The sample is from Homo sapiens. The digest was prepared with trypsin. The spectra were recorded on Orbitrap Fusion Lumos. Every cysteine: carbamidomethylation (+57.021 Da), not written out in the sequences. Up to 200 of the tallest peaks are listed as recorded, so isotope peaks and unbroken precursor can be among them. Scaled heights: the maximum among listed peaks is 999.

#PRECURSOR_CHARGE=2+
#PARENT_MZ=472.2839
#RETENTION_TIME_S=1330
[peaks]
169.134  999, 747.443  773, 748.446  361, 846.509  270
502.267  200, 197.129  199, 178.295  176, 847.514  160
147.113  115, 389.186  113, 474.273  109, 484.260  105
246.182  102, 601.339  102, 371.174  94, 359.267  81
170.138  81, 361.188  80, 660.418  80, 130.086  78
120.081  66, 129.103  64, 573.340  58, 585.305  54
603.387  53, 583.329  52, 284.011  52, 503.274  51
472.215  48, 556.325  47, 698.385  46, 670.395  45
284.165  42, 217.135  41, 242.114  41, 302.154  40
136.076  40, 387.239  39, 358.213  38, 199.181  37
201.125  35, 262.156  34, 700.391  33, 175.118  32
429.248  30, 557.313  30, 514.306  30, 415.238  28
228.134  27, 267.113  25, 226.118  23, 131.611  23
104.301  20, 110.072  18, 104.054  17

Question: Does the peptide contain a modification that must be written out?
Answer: No modification to report.

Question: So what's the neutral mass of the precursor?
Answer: The expression (m/z − 1.00728) × 2 evaluates to 942.553 Da.

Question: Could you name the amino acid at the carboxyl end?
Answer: Lysine, symbol K.

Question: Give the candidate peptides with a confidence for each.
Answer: PVSGPFLVK
Match probability: 0.99

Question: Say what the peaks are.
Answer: a(2) = 169.134, y(7) = 747.443, y(7) iso1 = 748.446, y(8) = 846.509, b(2) = 197.129, y(8) iso1 = 847.514, y(1) = 147.113, internal SGPF = 389.186, y(2) = 246.182, y(3) = 359.267, a(2) iso1 = 170.138, y(6) = 660.418, y(1)-NH3 = 130.086, imm(F) = 120.081, y(1)-H2O = 129.103, b(6) = 585.305, y(5) = 603.387, b(7) = 698.385, a(7) = 670.395, b(3) = 284.165, internal SGP = 242.114, internal PFL = 358.213, a(6) = 557.313, internal GPFL = 415.238

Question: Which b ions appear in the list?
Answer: b2, b3, b6 and b7.